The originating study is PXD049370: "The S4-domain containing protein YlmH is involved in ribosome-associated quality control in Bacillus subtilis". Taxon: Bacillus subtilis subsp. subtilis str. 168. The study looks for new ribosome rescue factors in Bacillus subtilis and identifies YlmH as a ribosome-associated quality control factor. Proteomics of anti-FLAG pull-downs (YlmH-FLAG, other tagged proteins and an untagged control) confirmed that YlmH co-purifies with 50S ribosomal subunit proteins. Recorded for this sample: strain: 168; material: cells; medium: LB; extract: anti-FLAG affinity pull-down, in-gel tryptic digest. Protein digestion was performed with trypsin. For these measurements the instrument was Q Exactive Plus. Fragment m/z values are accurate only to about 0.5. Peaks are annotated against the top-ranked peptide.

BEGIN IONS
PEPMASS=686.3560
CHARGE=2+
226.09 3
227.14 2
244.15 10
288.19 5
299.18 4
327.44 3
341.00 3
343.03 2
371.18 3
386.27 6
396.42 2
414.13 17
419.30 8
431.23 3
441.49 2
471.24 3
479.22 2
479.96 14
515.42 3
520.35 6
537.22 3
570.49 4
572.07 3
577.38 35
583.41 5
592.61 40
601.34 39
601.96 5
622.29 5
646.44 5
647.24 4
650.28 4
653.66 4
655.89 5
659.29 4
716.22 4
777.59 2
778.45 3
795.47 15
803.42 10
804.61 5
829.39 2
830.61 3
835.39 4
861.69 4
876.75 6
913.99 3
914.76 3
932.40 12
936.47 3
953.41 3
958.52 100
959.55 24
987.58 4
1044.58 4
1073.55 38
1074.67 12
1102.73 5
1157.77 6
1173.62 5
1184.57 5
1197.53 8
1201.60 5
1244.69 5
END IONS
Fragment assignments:
| m/z | ion |
|---|---|
| 288.19 | y2+ |
| 419.30 | y3+ |
| 520.35 | y4+ |
| 577.38 | y5+ |
| 958.52 | y9+ |
| 479.96 | y9++ |
| 1073.55 | y10+ |
| 1201.60 | y11+ |
| 601.34 | y11++ |
| 299.18 | b3+ |
| 414.13 | b4+ |
| 795.47 | b8+ |
| 953.41 | b10+ |
| 1197.53 | b12+ |
| 1184.57 | y11-NH3+ |
| 592.61 | y11-H2O++ |
| 778.45 | b8-NH3+ |
| 835.39 | b9-NH3+ |
| 936.47 | b10-NH3+ |
| 386.27 | a4+ |
| 959.55 | y9+ iso1 |
| 1074.67 | y10+ iso1 |
Best hit: AVQDPGNLGTMIR
Confidence: 99%
Alternatives: n/a
Molecular formula: C57H98N18O19S
Precursor error: -0.1 ppm
Explained intensity: 69%
Bond coverage: 8 of 12
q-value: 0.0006
Source protein: 23S rRNA (guanosine(2553)-2'-O)-methyltransferase RlmP (rlmP, P94538)
Protein's organism: Bacillus subtilis
Measured neutral mass: 1370.697 Da
Specificity: one end was not made by the enzyme